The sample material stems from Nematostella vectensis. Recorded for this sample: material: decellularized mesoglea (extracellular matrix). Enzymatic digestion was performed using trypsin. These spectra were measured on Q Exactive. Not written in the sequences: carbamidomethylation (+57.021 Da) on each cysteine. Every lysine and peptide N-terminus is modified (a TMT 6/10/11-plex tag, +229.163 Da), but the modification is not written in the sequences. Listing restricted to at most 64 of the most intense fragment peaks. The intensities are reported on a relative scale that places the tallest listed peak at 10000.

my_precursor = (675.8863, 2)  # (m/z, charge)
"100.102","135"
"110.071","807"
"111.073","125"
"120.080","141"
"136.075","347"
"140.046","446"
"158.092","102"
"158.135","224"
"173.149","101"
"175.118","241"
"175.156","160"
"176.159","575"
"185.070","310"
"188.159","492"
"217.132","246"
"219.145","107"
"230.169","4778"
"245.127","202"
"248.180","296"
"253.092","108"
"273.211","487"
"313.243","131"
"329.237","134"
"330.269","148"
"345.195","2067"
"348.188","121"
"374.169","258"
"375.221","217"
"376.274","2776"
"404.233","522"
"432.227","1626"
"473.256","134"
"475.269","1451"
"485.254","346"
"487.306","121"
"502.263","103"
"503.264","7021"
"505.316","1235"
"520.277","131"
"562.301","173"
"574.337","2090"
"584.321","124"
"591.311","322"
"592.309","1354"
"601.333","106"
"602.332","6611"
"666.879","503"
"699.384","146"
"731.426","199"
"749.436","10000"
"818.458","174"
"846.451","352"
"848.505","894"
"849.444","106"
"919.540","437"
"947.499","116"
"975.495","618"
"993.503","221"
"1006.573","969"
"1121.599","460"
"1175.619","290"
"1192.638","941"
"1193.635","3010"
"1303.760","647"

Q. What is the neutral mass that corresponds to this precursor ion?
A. 1349.758 Da = 2 × (m/z − 1.00728).

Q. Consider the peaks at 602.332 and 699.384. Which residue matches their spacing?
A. That is a gap of 97.052, so it matches proline (P) (residue mass 97.053).

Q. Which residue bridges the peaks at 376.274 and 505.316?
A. The two peaks differ by 129.042; this matches glutamate (E), residue mass 129.043.

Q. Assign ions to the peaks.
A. 120.080 (imm F), 217.132 (internal PF-CO), 230.169 (intact tag), 245.127 (internal PF), 345.195 (b1), 374.169 (internal PFE), 375.221 (y4²⁺), 376.274 (y1), 404.233 (a2), 432.227 (b2), 475.269 (a3), 485.254 (b3-H2O), 487.306 (y2-H2O), 503.264 (b3), 505.316 (y2), 574.337 (a4), 584.321 (b4-H2O), 602.332 (b4), 666.879 (prec-H2O²⁺), 699.384 (b5), 731.426 (y4-H2O), 749.436 (y4), 818.458 (a6), 846.451 (b6), 848.505 (y5), 919.540 (y6), 947.499 (a7), 975.495 (b7), 1006.573 (y7)

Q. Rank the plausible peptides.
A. DSAVPFEK (prob. 99%)

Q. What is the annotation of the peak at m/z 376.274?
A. m/z 376.274 is identified as y1, representing the last residue (K), charge 1+.

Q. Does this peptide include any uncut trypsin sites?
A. It has none.